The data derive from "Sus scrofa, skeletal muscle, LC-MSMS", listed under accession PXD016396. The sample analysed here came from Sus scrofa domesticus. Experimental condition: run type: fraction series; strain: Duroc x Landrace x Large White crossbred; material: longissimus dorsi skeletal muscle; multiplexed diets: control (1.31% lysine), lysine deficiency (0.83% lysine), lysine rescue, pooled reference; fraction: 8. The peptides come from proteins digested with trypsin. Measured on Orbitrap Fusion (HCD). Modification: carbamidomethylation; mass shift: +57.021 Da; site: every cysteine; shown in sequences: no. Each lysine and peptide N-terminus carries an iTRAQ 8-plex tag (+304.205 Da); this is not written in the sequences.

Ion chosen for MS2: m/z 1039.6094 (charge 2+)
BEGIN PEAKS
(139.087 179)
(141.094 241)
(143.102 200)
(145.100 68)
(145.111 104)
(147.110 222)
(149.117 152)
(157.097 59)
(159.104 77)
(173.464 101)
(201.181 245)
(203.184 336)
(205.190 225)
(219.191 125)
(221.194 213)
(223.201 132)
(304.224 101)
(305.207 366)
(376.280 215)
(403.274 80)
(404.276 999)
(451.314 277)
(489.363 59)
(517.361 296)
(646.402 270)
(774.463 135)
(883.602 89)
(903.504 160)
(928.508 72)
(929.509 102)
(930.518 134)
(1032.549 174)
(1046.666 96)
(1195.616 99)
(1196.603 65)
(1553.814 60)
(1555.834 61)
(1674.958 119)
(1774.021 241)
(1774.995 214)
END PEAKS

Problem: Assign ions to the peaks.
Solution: a1 at 376.28; b1 at 404.28; y1 at 451.31; a2 at 489.36; b2 at 517.36; b3 at 646.40; b4 at 774.46; y2 at 883.60; b5 at 903.50; b6 at 1032.55; y3 at 1046.67; b7 at 1195.62; y8 at 1674.96

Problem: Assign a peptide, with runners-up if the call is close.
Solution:
1. VLEQEEYKK - 99%

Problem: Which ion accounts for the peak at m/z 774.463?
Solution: m/z 774.463 is due to b4, that is, the first 4 residues (VLEQ), charge 1+.